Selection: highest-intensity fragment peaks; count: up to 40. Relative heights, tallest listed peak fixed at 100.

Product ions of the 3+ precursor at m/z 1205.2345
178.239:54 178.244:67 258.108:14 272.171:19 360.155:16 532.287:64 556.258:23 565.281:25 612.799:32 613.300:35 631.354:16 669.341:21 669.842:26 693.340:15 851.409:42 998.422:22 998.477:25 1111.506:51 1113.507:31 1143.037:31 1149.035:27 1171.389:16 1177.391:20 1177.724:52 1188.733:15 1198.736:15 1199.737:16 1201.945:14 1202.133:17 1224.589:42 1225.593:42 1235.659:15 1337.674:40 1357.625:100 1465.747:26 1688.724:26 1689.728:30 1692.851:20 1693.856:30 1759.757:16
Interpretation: VM(ox)EDAHLDAILILGEAFASDEPFDFGTQSTTEK, fairly high, 90%
Modifications: oxidation on M2; Chemical formula: C159H241N37O57S; Monoisotopic mass: 3612.6818 Da; Cleavages seen: 12 of 32; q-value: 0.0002; Source protein: Atypical kinase COQ8A, mitochondrial (COQ8A, Q8NI60); Protein positions: 554-586; Protein's organism: Homo sapiens; Precursor neutral mass: 3612.682 Da
Fragment matches: 1357.625 is y12; 1111.506 is b10; 1225.593 is b11 13C; 851.409 is y8; 1224.589 is b11; 1337.674 is b12; 613.300 is b11(2+) 13C; 612.799 is b11(2+); 1113.507 is y10; 1689.728 is y15 13C; 1688.724 is y15; 669.842 is b12(2+) 13C; 565.281 is y5; 998.477 is y9; 556.258 is b10(2+); 998.422 is b9; 669.341 is b12(2+); 360.155 is internal-PFD; 1759.757 is y16; 693.340 is y6; 258.108 is internal-GEA

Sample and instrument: The sample was taken from Homo sapiens. Recorded for this sample: material: post mortem brain cortex. Digest: trypsin. Mass spectrometer: Orbitrap Fusion Lumos. Fragmentation method: HCD.